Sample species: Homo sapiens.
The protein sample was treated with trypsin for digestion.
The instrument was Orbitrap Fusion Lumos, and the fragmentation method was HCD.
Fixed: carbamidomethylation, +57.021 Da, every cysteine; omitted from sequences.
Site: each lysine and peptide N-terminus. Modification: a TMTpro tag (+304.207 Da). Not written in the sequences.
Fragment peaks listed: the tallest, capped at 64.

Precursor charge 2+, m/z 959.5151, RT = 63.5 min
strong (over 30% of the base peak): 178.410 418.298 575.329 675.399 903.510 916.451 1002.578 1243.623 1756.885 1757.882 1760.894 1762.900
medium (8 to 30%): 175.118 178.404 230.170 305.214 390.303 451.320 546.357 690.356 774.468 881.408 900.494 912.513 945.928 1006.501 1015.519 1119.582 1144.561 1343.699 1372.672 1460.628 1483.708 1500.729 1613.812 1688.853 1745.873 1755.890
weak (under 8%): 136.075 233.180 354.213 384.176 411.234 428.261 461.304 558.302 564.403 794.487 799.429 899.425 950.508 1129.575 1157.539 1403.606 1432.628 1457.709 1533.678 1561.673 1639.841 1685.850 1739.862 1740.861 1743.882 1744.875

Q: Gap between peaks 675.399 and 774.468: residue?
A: With a residue mass of 99.068, valine (V) matches the gap of 99.069.

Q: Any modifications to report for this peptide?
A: No, none.

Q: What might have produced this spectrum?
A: LQEVEVPEDFGPVR
Match confidence: 99%
Could also be: none

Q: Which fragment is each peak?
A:
175.118 → y1
305.214 → tag ion
354.213 → y3-NH3
390.303 → a1
411.234 → y4-NH3
418.298 → b1
428.261 → y4
546.357 → b2
558.302 → y5-NH3
575.329 → y5
675.399 → b3
690.356 → y6
774.468 → b4
899.425 → y8-NH3
903.510 → b5
916.451 → y8
950.508 → p-H2O^2
1002.578 → b6
1015.519 → y9
1144.561 → y10
1243.623 → y11
1343.699 → b9
1372.672 → y12
1483.708 → y13-NH3
1500.729 → y13

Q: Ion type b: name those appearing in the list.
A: b1, b2, b3, b4, b5, b6 and b9.

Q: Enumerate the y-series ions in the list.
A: y1, y4, y5, y6, y8, y9, y10, y11, y12 and y13.

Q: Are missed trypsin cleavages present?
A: Count: 0.

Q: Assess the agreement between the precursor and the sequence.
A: Calculated m/z: 959.5157; error: -0.6 ppm.